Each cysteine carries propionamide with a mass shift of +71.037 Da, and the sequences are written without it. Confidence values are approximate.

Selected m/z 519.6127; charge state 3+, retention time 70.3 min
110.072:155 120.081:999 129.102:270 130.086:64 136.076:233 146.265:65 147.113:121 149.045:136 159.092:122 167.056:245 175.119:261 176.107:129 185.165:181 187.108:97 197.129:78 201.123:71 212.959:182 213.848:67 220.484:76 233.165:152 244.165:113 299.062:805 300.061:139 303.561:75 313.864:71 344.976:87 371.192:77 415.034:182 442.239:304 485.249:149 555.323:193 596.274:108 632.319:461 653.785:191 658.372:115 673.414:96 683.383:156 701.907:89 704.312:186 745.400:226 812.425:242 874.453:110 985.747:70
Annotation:
m/z 175.119: y1 +R
m/z 485.249: y3 +YF
m/z 632.319: y4 +F
m/z 745.400: y5 +L
m/z 874.453: y6 +E
m/z 442.239: b4
m/z 555.323: b5 +L
m/z 683.383: b6 +Q
m/z 812.425: b7 +E
m/z 371.192: internal LQE
m/z 120.081: immonium F
m/z 136.076: immonium Y
Interpretation: RDAVLQELFYFR (99%)
Modifications: none | Molecular formula: C73H109N19O19 | Error: +1.0 ppm | Intensity explained: 43% | Bond coverage: 7 of 11 | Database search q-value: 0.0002 | Taxon: Bos taurus

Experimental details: The specimen is from Bos taurus. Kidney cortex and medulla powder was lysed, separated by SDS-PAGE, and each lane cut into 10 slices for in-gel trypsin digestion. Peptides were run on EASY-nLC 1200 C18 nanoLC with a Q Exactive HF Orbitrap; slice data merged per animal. Experimental condition: strain: German Holstein; material: kidney cortex and medulla; medium: total mixed ration, 15% crude protein. Proteins were cut into peptides with trypsin. Instrument | Q Exactive HF.